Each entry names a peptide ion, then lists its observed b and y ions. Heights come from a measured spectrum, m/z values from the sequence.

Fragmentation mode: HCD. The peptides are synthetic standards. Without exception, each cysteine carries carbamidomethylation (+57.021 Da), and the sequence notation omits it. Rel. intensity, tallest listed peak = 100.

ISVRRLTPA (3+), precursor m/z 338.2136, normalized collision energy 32
725.478 <1> b6
713.442 <1> y6
612.394 <1> b5
557.341 <1> y5
456.293 <1> b4
450.275 <100> y8^2
413.767 <15> b7^2
406.759 <6> y7^2
363.243 <2> b6^2
357.224 <8> y6^2
306.701 <8> b5^2
288.155 <2> y3
201.123 <1> b2
187.108 <32> y2

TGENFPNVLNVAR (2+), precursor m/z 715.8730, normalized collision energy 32
1143.627 <7> y10
1029.584 <11> y9
882.516 <100> y8
671.420 <4> y6
572.352 <12> y5
549.230 <14> b5
515.296 <4> y9^2
459.267 <7> y4
441.761 <10> y8^2
402.162 <12> b4
345.224 <3> y3
288.119 <8> b3
246.156 <6> y2
175.119 <14> y1
159.076 <9> b2

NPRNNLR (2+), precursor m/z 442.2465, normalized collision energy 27
709.374 <56> b6
596.290 <28> b5
516.289 <22> y4
385.225 <38> y6^2
368.204 <21> b3
336.699 <10> y5^2
298.649 <11> b5^2
288.203 <12> y2
175.119 <100> y1

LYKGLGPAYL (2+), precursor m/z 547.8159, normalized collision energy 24
981.540 <24> y9
963.530 <37> b9
818.477 <88> y8
800.466 <100> b8
729.429 <3> b7
690.382 <13> y7
632.377 <10> b6
575.355 <30> b5
520.277 <26> y5
491.274 <2> y9^2
482.269 <41> b9^2
463.255 <10> y4
462.271 <4> b4
405.250 <5> b3
400.737 <19> b8^2
366.202 <1> y3
365.218 <1> b7^2
295.165 <51> y2
277.155 <27> b2
132.102 <19> y1

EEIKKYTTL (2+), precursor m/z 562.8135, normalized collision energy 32
993.525 <11> b8
892.477 <22> b7
866.535 <49> y7
791.430 <17> b6
753.451 <79> y6
628.366 <9> b5
625.356 <56> y5
498.292 <14> y8^2
497.266 <41> b8^2
497.261 <41> y4
433.771 <38> y7^2
377.229 <11> y6^2
372.177 <7> b3
334.197 <6> y3
259.092 <90> b2
233.150 <100> y2
132.102 <38> y1